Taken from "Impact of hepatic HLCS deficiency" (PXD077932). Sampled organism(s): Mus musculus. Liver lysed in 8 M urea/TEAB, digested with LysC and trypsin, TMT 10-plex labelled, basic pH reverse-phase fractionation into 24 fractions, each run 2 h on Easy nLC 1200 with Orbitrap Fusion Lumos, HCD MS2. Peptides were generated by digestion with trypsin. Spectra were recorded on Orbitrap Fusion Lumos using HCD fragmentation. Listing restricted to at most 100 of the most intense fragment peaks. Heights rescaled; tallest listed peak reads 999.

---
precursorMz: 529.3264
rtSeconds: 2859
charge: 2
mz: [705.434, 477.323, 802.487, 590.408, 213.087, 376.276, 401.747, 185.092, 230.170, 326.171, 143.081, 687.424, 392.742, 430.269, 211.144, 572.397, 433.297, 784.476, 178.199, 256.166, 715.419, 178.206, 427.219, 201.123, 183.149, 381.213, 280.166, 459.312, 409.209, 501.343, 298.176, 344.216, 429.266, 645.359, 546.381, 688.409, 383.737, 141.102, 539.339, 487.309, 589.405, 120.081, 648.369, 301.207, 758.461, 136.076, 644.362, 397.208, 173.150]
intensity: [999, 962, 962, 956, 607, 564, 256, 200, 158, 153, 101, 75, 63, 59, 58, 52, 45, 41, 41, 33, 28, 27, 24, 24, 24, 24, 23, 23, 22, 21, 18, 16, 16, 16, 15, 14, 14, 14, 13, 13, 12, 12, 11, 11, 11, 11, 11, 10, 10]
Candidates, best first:
* AALPDLTK(tmt) - 99%
Mods: a TMT 6/10/11-plex tag on K8
Theoretical neutral mass: 1056.6382 Da
Precursor error: +0.0 ppm
Backbone bonds with an ion: 6 of 7
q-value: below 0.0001
Taxon: Mus musculus
Neutral mass: 1056.638 Da
Order not fixed by the main ion series: none
Peak identities: y1 at 376.276, y2 at 477.323, y3 at 590.408, y4 at 705.434, y5 at 802.487, y5 2+ at 401.747, b2 at 143.081, b3 at 256.166, y2-H2O at 459.312, y3-H2O at 572.397, y4-H2O at 687.424, y4-NH3 at 688.409, y4-H2O 2+ at 344.216, y5-H2O at 784.476, y5-H2O 2+ at 392.742, int LP-CO at 183.149, int PD-CO at 185.092, int LP at 211.144, int PD at 213.087, int LPD at 326.171, int ALPD at 397.208, int PDLT at 427.219, tag ion at 230.170